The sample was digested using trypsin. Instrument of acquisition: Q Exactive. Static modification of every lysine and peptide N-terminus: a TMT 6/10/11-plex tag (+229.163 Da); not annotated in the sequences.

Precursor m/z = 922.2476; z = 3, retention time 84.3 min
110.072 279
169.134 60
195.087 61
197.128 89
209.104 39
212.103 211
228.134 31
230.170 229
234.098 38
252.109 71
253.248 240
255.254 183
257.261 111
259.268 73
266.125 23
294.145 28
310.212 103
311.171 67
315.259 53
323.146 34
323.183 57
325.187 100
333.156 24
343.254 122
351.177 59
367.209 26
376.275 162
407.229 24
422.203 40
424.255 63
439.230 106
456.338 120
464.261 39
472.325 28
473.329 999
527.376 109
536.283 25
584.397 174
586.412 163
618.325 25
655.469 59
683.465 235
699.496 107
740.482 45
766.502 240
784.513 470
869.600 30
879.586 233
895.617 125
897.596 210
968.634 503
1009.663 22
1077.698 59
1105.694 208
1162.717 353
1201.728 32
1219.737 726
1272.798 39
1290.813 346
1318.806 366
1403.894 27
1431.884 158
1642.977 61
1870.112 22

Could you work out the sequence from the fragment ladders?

From precursor m/z 922.2476 and charge 3+, the neutral mass comes to 2763.721 Da.

With water plus a proton (19.018) as the starting point, the y ladder from the C-terminus reads:
y1 376.275: +357.257 = K(+229.16)
y2 473.329: +97.054 = P
y3 586.412: +113.083 = L/I
y4 699.496: +113.084 = L/I
y6 895.617: +196.121 = perhaps P + V (order unknown)
y7 1009.663: +114.046 = N
Beyond the last y ion, up to the whole peptide (MH+): 1755.07 = a stretch of undetermined residues

b ladder, read from the N-terminal end, beginning with a proton (1.007):
b1 343.254: +342.247 = L/I with the terminal +229.16
b2 456.338: +113.084 = L/I
b3 527.376: +71.038 = A
b4 584.397: +57.021 = G
b5 683.465: +99.068 = V
b6 784.513: +101.048 = T
b7 897.596: +113.083 = L/I
b8 968.634: +71.038 = A
b9 1105.694: +137.060 = H
b10 1162.717: +57.023 = G
b11 1219.737: +57.020 = G
b12 1318.806: +99.069 = V
b13 1431.884: +113.078 = L/I
b15 1642.977: +211.093 = perhaps N + P (order unknown)
b17 1870.112: +227.135 = perhaps A + R, or L/I + N, or Q + V (order unknown)

Between the cleavages of b 1642.977 and y 1009.663, by the precursor mass: 113.10 = L/I

Result: LLAGVTLAHGGVL[211.093 Da]LN[196.121 Da]LLPK, incomplete where a mass is shown. Leu and Ile weigh the same, so both are written L.

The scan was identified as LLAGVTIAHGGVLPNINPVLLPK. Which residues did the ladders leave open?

The gap of 211.093 is PN, calculated 211.096.
The gap of 196.121 is PV, calculated 196.121.
Its calculated mass is 2763.714 Da, and the precursor gives 2763.721.

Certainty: 99%
Annotation: 110.072 immonium H, 169.134 int PV-CO, 195.087 int HG, 197.128 int PV, 209.104 int AH, 212.103 int PN, 228.134 int NI, 230.170 whole tag, 252.109 int HGG, 266.125 int AHG, 310.212 int VLP, 311.171 int NPV, 315.259 a1, 323.146 int AHGG, 325.187 int LPN, 343.254 b1, 351.177 int HGGV, 376.275 y1, 424.255 int VLPN, 439.230 int PNIN, 456.338 b2, 473.329 y2, 527.376 b3, 536.283 int PNINP, 584.397 b4, 586.412 y3, 655.469 a5, 683.465 b5, 699.496 y4, 766.502 b6-H2O, 784.513 b6, 869.600 a7, 879.586 b7-H2O, 895.617 y6, 897.596 b7, 968.634 b8, 1009.663 y7, 1077.698 a9, 1105.694 b9, 1162.717 b10, 1201.728 b11-H2O, 1219.737 b11, 1290.813 a12, 1318.806 b12, 1403.894 a13, 1431.884 b13, 1642.977 b15, 1870.112 b17